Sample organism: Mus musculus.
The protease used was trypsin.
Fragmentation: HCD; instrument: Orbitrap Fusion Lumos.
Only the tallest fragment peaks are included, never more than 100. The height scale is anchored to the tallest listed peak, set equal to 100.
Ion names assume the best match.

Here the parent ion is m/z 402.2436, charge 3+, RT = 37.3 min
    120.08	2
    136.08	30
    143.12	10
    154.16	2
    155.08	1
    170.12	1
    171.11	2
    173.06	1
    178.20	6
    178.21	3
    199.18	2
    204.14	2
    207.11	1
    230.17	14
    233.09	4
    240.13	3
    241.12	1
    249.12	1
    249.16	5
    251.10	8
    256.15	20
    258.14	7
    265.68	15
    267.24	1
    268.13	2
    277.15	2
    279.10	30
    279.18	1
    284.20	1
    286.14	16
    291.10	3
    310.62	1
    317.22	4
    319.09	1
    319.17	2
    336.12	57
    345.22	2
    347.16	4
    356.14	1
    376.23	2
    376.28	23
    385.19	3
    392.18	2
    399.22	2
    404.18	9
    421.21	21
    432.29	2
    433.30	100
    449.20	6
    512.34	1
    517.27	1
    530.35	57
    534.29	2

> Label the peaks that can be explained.
136.08: imm(Y), 143.12: int GI-CO, 155.08: int PG, 171.11: int GI, 173.06: int DG, 230.17: tag ion, 251.10: a2, 265.68: y3 2+, 279.10: b2, 284.20: int GII, 286.14: int DGI, 336.12: b3, 376.28: y1, 399.22: int DGII, 421.21: a4, 433.30: y2, 449.20: b4, 512.34: y3-H2O, 530.35: y3

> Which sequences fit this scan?
YDGIILPGK[+229.1629] 98%

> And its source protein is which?
Large ribosomal subunit protein uL5 (Rpl11, Q9CXW4), residues 170 to 178.

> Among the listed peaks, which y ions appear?
y1, y2 and y3.

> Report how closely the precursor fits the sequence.
The expected m/z is 402.2428, making the error +2.0 ppm.

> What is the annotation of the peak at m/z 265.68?
The peak at m/z 265.68 is the ion y3 2+, which here means the last 3 residues (PGK), charge 2+.